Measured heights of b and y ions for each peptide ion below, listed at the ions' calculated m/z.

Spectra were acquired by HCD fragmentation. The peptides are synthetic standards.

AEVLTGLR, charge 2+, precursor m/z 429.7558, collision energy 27
(559.356,100) "y5"
(658.425,97) "y6"
(201.087,96) "b2"
(446.272,82) "y4"
(300.155,31) "b3"
(345.224,23) "y3"
(175.119,8) "y1"
(394.237,3) "y7++"
(280.182,2) "y5++"
(329.716,2) "y6++"
(413.239,2) "b4"
(787.467,2) "y7"
(288.203,1) "y2"

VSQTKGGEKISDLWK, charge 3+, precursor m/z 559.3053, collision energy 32
(788.920,100) "y14++"
(681.375,39) "y12++"
(648.335,32) "y5"
(147.113,22) "y1"
(745.404,22) "y13++"
(761.419,19) "y6"
(187.108,18) "b2"
(333.192,18) "y2"
(446.276,17) "y3"
(630.851,14) "y11++"
(1132.600,13) "y10"
(566.803,11) "y10++"
(615.820,8) "b12++"
(787.394,7) "b8"
(601.330,6) "b6"
(672.362,6) "b13++"
(445.261,5) "y7++"
(514.790,5) "b10++"
(561.303,5) "y4"
(915.489,5) "b9"
(658.352,4) "b7"
(416.214,3) "b4"
(889.514,3) "y7"
(381.213,2) "y6++"
(544.309,2) "b5"
(558.306,2) "b11++"
(765.402,2) "b14++"
(1075.578,2) "y9"
(1260.695,2) "y11"
(1361.742,2) "y12"
(458.248,1) "b9++"

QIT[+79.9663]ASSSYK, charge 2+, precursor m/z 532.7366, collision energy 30
(571.272,100) "y5"
(484.240,41) "y4"
(642.309,41) "y6"
(147.113,34) "y1"
(310.176,13) "y2"
(397.208,13) "y3"
(242.150,12) "b2"
(823.323,11) "y7"
(423.164,5) "b3"
(918.360,5) "b8"
(936.407,4) "y8"

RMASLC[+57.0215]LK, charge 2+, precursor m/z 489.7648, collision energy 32
(559.302,100) "b5"
(719.333,100) "b6"
(147.113,92) "y1"
(260.197,38) "y2"
(832.417,38) "b7"
(446.218,25) "b4"
(420.228,17) "y3"
(822.421,8) "y7"
(280.155,6) "b5++"
(360.170,6) "b6++"
(359.186,4) "b3"
(533.312,4) "y4"
(620.344,4) "y5"
(288.149,2) "b2"